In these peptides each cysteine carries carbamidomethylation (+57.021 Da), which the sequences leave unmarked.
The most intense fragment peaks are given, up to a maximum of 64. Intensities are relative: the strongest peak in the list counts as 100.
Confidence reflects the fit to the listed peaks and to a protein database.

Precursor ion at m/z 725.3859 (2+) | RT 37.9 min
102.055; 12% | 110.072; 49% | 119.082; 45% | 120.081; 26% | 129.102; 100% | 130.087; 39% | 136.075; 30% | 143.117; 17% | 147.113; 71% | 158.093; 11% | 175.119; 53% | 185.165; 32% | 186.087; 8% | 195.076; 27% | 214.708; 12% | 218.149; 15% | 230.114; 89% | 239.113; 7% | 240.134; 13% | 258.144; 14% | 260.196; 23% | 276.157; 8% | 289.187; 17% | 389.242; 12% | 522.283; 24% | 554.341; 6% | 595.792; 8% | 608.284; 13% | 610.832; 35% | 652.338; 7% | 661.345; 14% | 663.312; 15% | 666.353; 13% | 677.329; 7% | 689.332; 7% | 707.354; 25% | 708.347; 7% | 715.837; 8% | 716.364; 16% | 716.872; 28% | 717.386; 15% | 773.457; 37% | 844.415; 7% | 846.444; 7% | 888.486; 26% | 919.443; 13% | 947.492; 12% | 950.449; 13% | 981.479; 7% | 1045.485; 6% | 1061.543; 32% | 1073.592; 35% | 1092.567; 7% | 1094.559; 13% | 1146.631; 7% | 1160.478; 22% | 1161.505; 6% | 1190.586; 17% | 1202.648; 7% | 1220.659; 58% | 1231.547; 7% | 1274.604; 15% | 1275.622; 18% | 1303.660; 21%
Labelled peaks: 147.113 y1 +K; 260.196 y2 +L; 389.242 y3 +E; 773.457 y6 +LRD; 888.486 y7 +D; 1073.592 y9 +GK; 1220.659 y10 +F; 610.832 y10(2+); 230.114 b2 +TQ; 677.329 b6; 1061.543 b9 +LRD; 1190.586 b10 +E; 595.792 b10(2+); 1303.660 b11 +L; 652.338 b11(2+); 129.102 y1-18; 130.087 y1-17; 1202.648 y10-18; 666.353 y11-17(2+); 716.872 parent-17(2+); 102.055 imm(E); 120.081 imm(F)
Peptide: TQFGKDLRDELK
Conf.: 99%
PTMs: none; Molecular formula: C63H104N18O21; Precursor mass error: -3.5 ppm; Share of listed intensity explained: 51%; Backbone bonds with an ion: 7 of 11; Stretches of unproven order: T1-Q2, G4-K5, L7-D9

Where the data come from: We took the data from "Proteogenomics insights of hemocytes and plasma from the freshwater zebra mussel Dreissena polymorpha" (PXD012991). Biological source: Dreissena polymorpha. The proteins were cleaved with trypsin. Instrument: Q Exactive.